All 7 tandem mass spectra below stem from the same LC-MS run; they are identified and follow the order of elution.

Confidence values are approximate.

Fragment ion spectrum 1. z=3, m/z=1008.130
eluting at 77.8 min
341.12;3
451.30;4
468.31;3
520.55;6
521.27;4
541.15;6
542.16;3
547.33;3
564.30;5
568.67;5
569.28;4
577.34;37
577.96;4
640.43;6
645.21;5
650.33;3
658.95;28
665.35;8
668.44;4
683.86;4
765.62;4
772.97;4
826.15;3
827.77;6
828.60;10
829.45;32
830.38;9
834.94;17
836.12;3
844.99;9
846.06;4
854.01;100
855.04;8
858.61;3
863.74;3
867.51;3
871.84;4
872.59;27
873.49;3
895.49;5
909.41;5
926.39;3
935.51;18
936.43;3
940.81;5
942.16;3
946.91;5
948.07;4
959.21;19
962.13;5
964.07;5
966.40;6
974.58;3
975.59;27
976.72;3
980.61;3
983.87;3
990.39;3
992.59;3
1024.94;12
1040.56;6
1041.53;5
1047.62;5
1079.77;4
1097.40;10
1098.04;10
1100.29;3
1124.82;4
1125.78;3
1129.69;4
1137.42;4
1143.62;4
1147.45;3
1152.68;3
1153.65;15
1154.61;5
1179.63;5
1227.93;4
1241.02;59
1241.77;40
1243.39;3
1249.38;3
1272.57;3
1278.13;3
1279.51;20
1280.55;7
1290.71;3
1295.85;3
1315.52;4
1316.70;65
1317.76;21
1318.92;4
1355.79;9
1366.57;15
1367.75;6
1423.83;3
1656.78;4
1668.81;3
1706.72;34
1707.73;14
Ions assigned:
- y_4, 564.30
- y_5, 665.35
- y_7, 966.40
- y_10, 1279.51
- y_11, 1366.57
- y_11^2+, 683.86
- y_14, 1706.72
- y_14^2+, 854.01
- y_15^2+, 935.51
- y_18^2+, 1097.40
- y_21^2+, 1278.13
- b_1, 468.31
- b_2, 569.28
- b_4, 829.45
- b_6, 1040.56
- b_7, 1153.65
- b_7^2+, 577.34
- b_8, 1316.70
- b_8^2+, 658.95
- b_11, 1656.78
- b_12^2+, 872.59
- y_14-H2O^2+, 844.99
- b_4 iso1, 830.38
- b_6 iso1, 1041.53
- b_7 iso1, 1154.61
- y_10 iso1, 1280.55
- b_8 iso1, 1317.76
- y_11 iso1, 1367.75
- y_14 iso1, 1707.73
Possible peptides:
1. (tmtpro)-YTPYPNLYPDQSPSEDWTMEER (prob. 99%)

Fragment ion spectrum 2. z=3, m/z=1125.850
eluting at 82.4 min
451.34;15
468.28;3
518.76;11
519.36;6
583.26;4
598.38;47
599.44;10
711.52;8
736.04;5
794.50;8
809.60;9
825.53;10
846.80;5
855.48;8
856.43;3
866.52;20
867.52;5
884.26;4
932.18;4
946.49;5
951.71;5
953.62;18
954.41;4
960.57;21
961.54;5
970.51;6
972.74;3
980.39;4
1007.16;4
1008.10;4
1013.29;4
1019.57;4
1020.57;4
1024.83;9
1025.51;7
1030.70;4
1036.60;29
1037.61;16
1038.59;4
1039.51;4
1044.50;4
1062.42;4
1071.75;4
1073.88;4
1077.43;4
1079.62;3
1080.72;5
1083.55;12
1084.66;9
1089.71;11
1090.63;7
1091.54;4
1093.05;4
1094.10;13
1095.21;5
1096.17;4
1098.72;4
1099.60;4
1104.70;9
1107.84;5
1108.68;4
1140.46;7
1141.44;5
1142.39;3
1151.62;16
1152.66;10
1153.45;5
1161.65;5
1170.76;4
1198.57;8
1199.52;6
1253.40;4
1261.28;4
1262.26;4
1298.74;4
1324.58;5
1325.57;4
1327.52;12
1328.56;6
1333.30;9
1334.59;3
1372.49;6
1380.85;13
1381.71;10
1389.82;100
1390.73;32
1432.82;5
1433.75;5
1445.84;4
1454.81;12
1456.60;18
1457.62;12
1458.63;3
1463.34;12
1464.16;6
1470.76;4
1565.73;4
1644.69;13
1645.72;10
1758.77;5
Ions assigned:
- y_1, 451.34
- y_2, 598.38
- y_3, 711.52
- y_4, 825.53
- y_6, 1036.60
- y_6^2+, 518.76
- y_7, 1151.62
- y_8, 1298.74
- y_10, 1470.76
- y_11^2+, 809.60
- y_12^2+, 866.52
- y_14^2+, 960.57
- y_15^2+, 1024.83
- y_16^2+, 1089.71
- y_23^2+, 1454.81
- b_1, 468.28
- b_2, 583.26
- b_5, 855.48
- b_6, 970.51
- b_7, 1083.55
- b_8, 1198.57
- b_9, 1327.52
- b_10, 1456.60
- b_12, 1644.69
- b_13, 1758.77
- b_14^2+, 953.62
- b_16^2+, 1039.51
- b_21^2+, 1333.30
- b_22^2+, 1389.82
- b_23^2+, 1463.34
- y_6-NH3, 1019.57
- b_22-H2O^2+, 1380.85
- y_2 iso1, 599.44
- b_5 iso1, 856.43
- y_6 iso1, 1037.61
- b_7 iso1, 1084.66
- y_7 iso1, 1152.66
- b_8 iso1, 1199.52
- b_9 iso1, 1328.56
- b_10 iso1, 1457.62
- b_12 iso1, 1645.72
Possible peptides:
1. (tmtpro)-YDSGQDLDEEGMNM(ox)GDFDPNNIFK(tmtpro) (prob. 95%)

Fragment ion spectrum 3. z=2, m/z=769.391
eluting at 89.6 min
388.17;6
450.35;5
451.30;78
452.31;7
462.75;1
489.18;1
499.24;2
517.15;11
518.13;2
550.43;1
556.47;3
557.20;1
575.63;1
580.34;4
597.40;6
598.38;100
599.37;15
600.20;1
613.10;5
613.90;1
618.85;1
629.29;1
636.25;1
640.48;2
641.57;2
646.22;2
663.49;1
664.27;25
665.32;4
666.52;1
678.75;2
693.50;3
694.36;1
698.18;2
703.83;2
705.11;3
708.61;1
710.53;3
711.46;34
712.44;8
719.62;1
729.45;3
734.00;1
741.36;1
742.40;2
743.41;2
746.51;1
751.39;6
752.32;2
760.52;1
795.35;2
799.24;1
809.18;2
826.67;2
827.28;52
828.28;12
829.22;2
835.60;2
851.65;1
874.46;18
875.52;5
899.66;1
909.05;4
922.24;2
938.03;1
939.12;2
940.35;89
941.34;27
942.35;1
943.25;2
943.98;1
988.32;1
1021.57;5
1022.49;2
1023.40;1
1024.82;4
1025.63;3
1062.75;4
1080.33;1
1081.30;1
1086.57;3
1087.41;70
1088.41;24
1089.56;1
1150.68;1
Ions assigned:
- y_1, 451.30
- y_2, 598.38
- y_3, 711.46
- y_4, 874.46
- y_5, 1021.57
- b_3, 388.17
- b_4, 517.15
- b_5, 664.27
- b_6, 827.28
- b_7, 940.35
- b_8, 1087.41
- y_2-H2O, 580.34
- y_3-H2O, 693.50
- y_1 iso1, 452.31
- b_4 iso1, 518.13
- y_2 iso1, 599.37
- b_5 iso1, 665.32
- y_3-H2O iso1, 694.36
- y_3 iso1, 712.44
- b_6 iso1, 828.28
- y_4 iso1, 875.52
- b_7 iso1, 941.34
- y_5 iso1, 1022.49
- b_8 iso1, 1088.41
Possible peptides:
1. (ac)-SEEEFYLFK(tmtpro) (prob. 99%)

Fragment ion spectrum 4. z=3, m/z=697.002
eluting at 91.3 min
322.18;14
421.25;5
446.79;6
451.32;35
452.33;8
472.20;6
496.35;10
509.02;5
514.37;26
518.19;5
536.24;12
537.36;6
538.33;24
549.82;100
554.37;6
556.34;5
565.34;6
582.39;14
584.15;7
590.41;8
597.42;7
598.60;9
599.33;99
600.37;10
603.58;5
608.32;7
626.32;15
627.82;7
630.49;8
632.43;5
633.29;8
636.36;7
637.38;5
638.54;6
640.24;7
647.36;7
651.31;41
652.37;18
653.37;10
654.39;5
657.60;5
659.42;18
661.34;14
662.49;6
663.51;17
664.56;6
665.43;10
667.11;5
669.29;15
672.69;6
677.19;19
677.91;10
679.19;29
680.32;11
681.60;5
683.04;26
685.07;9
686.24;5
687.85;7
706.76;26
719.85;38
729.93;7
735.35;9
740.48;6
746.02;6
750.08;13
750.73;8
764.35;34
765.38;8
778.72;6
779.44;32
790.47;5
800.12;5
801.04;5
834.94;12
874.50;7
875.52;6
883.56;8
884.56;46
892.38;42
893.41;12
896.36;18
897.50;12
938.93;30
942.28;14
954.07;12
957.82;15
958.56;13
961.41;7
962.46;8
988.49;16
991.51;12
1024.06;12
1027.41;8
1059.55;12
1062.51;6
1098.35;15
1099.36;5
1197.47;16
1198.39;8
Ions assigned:
- y_2, 322.18
- y_3, 421.25
- y_4, 536.24
- y_5, 651.31
- y_6, 764.35
- y_7, 892.38
- y_7^2+, 446.79
- y_8, 991.51
- y_8^2+, 496.35
- y_9, 1062.51
- y_10^2+, 597.42
- b_5, 896.36
- b_6, 1027.41
- b_7, 1098.35
- b_7^2+, 549.82
- b_8, 1197.47
- b_8^2+, 599.33
- b_9^2+, 663.51
- b_12^2+, 834.94
- b_13^2+, 884.56
- b_14^2+, 957.82
- y_5-H2O, 633.29
- y_6 iso1, 765.38
- y_7 iso1, 893.41
- b_5 iso1, 897.50
- b_7 iso1, 1099.36
- b_8 iso1, 1198.39
Possible peptides:
1. (tmtpro)-SEMDEMAVQLDDVFR (prob. 99%)

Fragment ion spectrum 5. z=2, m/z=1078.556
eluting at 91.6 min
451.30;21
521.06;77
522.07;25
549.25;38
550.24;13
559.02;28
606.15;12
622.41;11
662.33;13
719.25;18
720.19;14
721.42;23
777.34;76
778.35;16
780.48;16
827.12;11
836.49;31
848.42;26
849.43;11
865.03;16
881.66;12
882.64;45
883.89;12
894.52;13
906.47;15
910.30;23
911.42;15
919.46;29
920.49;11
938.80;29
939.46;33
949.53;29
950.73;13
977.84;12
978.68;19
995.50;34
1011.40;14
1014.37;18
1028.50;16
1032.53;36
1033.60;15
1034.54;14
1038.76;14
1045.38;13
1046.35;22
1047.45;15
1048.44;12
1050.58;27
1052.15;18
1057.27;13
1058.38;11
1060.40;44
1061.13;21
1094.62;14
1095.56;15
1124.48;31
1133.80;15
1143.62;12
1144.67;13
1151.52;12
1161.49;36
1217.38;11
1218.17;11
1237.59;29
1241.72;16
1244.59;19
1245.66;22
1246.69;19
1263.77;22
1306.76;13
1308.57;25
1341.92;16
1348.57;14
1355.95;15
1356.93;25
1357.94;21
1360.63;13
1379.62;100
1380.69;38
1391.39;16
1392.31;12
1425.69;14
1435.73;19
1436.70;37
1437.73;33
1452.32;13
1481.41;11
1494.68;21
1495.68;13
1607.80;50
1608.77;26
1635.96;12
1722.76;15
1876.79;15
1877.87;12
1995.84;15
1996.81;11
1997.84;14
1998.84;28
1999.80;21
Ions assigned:
- y_7, 894.52
- y_8, 995.50
- y_9, 1124.48
- y_10, 1237.59
- y_11, 1308.57
- y_12, 1379.62
- y_13, 1494.68
- y_14, 1607.80
- y_15, 1722.76
- b_2, 549.25
- b_3, 662.33
- b_4, 777.34
- b_5, 848.42
- b_6, 919.46
- b_7, 1032.53
- b_8, 1161.49
- b_10, 1425.69
- b_8-H2O, 1143.62
- b_9-H2O, 1244.59
- b_2 iso1, 550.24
- b_4 iso1, 778.35
- b_5 iso1, 849.43
- b_6 iso1, 920.49
- b_7 iso1, 1033.60
- y_12 iso1, 1380.69
- y_13 iso1, 1495.68
- y_14 iso1, 1608.77
Possible peptides:
1. (tmtpro)-EDIDAAIETYNLLSER (prob. 99%)

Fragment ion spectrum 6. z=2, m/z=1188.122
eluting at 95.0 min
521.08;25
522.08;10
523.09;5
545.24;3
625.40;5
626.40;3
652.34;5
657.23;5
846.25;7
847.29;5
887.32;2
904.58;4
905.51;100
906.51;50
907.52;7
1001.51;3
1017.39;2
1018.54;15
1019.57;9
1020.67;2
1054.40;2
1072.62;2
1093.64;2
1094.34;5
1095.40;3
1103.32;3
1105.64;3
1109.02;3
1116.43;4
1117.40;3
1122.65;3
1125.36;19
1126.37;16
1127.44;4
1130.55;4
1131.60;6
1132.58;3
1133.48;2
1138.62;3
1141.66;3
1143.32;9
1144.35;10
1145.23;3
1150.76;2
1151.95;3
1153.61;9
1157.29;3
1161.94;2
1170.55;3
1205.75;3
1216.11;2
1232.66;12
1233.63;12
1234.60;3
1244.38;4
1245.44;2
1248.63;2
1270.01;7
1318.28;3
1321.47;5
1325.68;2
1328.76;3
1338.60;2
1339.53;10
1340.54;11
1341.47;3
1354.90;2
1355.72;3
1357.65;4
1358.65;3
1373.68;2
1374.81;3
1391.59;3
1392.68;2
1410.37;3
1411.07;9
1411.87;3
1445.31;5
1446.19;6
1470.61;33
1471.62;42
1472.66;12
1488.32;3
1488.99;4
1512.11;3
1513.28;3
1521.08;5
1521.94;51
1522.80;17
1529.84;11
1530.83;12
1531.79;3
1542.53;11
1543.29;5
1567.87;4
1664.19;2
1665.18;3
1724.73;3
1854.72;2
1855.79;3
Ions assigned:
- y_3, 652.34
- y_6, 905.51
- y_7, 1018.54
- y_8, 1131.60
- y_9, 1232.66
- y_12, 1529.84
- b_4, 545.24
- b_7, 846.25
- b_10, 1143.32
- b_11, 1244.38
- b_12, 1357.65
- b_13, 1470.61
- y_7-NH3, 1001.51
- b_10-H2O, 1125.36
- b_12-H2O, 1339.53
- b_12-NH3, 1340.54
- y_6 iso1, 906.51
- y_7 iso1, 1019.57
- b_10-H2O iso1, 1126.37
- y_8 iso1, 1132.58
- b_11 iso1, 1245.44
- b_12-NH3 iso1, 1341.47
- b_12 iso1, 1358.65
- y_12 iso1, 1530.83
Possible peptides:
1. (ac)-MEELDGEPTVTLIPGVNSK(tmtpro) (prob. 90%)

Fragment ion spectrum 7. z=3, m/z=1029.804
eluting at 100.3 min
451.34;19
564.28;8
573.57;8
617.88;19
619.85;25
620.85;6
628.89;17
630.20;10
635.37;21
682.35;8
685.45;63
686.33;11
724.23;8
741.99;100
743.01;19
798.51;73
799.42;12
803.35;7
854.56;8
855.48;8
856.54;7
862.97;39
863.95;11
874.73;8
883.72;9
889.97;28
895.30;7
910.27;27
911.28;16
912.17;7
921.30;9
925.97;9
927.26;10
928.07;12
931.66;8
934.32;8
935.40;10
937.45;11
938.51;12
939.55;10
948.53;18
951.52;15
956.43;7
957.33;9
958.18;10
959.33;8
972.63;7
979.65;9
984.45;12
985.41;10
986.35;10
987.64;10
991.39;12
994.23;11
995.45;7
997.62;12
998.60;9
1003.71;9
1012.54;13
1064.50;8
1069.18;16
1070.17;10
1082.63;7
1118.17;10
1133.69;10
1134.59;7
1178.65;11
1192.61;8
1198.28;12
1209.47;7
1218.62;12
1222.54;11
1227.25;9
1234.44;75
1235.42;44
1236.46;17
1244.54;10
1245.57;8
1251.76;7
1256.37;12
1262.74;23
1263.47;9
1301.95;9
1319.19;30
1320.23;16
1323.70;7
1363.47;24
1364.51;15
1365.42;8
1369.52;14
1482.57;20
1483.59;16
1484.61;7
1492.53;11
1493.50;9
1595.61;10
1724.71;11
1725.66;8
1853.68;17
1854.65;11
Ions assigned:
- y_6, 724.23
- y_8, 910.27
- y_11, 1234.44
- y_11^2+, 617.88
- y_12, 1363.47
- y_12^2+, 682.35
- y_13, 1492.53
- y_14^2+, 803.35
- b_4, 895.30
- b_7, 1256.37
- b_8, 1369.52
- b_8^2+, 685.45
- b_9, 1482.57
- b_9^2+, 741.99
- b_10, 1595.61
- b_10^2+, 798.51
- b_11, 1724.71
- b_11^2+, 862.97
- b_12, 1853.68
- b_12^2+, 927.26
- b_16^2+, 1118.17
- y_8 iso1, 911.28
- y_11 iso1, 1235.42
- y_12 iso1, 1364.51
- b_9 iso1, 1483.59
- y_13 iso1, 1493.50
- b_11 iso1, 1725.66
- b_12 iso1, 1854.65
Possible peptides:
1. (tmtpro)-DWEC(cam)MTELLLEEPVQGEEAM(ox)SDR (prob. 90%)

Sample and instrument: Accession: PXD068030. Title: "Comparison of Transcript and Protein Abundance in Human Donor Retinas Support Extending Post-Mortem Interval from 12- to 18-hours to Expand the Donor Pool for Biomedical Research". The sample originates from Homo sapiens. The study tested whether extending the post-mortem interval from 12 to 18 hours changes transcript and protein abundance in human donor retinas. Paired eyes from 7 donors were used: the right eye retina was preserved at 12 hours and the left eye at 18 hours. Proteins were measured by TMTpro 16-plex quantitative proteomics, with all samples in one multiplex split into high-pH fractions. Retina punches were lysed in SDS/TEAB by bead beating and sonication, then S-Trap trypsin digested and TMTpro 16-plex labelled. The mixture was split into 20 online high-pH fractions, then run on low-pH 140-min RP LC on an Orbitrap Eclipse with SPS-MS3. Protease for the digest: trypsin. The measurements used Orbitrap Eclipse as the mass spectrometer and CID for fragmentation. Fragments were measured at unit resolution, so match them within 0.5 m/z.